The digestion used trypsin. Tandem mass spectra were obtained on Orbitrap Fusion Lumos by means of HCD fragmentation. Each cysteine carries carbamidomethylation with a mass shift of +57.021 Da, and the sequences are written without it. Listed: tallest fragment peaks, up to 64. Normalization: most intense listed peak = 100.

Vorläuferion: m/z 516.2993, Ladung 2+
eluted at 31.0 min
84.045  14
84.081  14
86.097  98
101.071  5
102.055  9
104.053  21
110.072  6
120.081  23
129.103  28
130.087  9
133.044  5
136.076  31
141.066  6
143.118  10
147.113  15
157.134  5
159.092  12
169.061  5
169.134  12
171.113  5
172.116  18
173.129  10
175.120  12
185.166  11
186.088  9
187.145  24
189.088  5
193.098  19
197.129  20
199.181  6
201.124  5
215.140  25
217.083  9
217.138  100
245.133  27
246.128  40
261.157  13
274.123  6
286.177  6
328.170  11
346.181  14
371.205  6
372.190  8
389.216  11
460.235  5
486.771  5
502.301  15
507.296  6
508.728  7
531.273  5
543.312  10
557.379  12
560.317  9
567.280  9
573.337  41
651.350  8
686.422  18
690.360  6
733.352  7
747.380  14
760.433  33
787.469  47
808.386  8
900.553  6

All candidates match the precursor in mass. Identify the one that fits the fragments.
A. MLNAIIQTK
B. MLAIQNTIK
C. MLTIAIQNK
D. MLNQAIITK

Option: C; peptide: MLTIAIQNK. b and y ions matched to peaks: 4 for A, 4 for B, 10 for C and 4 for D.

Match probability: 99%
Marked peaks:
84.045 imm(Q-NH3)
84.081 imm(K-NH3)
86.097 imm(L/I)
101.071 imm(Q)
104.053 imm(M)
129.103 y1-H2O
130.087 y1-NH3
147.113 y1
187.145 internal LT-CO
197.129 internal LT-H2O
215.140 internal LT
217.138 a2
245.133 b2
261.157 y2
286.177 internal TIA
328.170 b3-H2O
346.181 b3
371.205 y3-H2O
372.190 y3-NH3
389.216 y3
502.301 y4
507.296 p-H2O++
573.337 y5
686.422 y6
787.469 y7
900.553 y8